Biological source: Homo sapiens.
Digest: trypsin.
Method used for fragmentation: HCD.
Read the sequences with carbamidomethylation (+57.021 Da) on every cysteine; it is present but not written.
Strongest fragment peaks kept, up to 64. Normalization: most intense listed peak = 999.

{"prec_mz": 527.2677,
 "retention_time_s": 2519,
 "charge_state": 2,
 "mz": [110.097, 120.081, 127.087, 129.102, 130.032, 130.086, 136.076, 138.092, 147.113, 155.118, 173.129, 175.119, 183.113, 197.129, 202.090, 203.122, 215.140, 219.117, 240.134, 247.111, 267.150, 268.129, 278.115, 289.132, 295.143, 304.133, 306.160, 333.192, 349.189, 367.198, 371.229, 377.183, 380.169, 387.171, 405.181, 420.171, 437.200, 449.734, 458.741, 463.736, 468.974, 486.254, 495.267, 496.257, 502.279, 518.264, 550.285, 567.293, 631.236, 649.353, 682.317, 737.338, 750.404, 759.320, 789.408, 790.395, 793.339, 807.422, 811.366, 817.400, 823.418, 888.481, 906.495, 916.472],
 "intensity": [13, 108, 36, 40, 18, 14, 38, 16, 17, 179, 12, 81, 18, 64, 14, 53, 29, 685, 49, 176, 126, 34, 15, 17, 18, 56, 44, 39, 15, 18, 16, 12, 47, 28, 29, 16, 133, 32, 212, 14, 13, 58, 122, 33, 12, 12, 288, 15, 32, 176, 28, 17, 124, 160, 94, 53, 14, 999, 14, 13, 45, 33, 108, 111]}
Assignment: M(ox)VGTVIMMR (0.99)
Calculated mass: 1052.5181 Da
Error: +2.6 ppm
Matched intensity: 65%
Source protein: Hippocalcin-like protein 4 (HPCAL4, Q9UM19)
Location: 131-139
Species: Homo sapiens
Explained peaks:
ion	m/z
y1+	175.12
b2-CH4SO+	183.11
a2+	219.12
b3-CH4SO+	240.13
b2+	247.11
y2-NH3+	289.13
b3+	304.13
y2+	306.16
internal GTVI	371.23
a4+	377.18
b4-H2O+	387.17
b4+	405.18
y3-NH3+	420.17
y3+	437.20
precursor-CH4SO++	495.27
precursor-H2O++	518.26
y4+	550.29
y5+	649.35
y6+	750.40
y7-H2O+	789.41
y7-NH3+	790.40
y7+	807.42
y8-H2O+	888.48
y8+	906.50